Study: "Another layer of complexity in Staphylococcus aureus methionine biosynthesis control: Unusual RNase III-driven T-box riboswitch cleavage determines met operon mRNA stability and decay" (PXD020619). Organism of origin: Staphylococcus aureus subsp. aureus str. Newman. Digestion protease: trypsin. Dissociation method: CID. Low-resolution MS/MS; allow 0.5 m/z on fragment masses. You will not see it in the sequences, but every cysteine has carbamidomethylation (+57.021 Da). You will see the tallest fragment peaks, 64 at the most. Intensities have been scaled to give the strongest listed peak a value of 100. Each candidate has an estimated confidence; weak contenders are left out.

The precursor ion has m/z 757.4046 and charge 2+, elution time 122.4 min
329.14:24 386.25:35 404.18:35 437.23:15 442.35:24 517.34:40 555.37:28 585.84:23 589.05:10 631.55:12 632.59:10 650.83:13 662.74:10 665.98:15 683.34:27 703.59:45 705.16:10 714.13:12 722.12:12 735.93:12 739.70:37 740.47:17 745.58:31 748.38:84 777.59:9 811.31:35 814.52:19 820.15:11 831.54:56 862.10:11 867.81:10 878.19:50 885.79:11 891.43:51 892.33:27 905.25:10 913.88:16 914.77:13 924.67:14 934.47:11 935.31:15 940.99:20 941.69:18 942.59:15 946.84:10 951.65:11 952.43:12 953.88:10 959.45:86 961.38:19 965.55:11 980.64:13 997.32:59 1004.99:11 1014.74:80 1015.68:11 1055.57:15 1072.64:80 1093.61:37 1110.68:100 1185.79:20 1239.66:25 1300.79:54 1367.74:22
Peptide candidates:
1. NVDILQQWIEQK 0.99
Chemical formula: C68H108N18O21
Theoretical neutral mass: 1512.7936 Da
Precursor mass error: +0.7 ppm
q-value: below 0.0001
Protein: Nucleoside triphosphate/diphosphate phosphatase (NWMN_1759, A6QI49)
Residues: 147-158
Species: Staphylococcus aureus
Observed mass: 1512.795 Da
Order taken from the database: N1-V2
Ion assignments:
1110.68 b9
959.45 y7
748.38 precursor-H2O²⁺
1072.64 y8
997.32 b8
831.54 y6
1300.79 y10
703.59 y5
517.34 y4
811.31 b7
404.18 y3
555.37 b5
683.34 b6
1239.66 b10
329.14 b3
442.35 b4
1367.74 b11
1185.79 y9
814.52 y6-NH3
1055.57 y8-NH3
980.64 b8-NH3
650.83 y10²⁺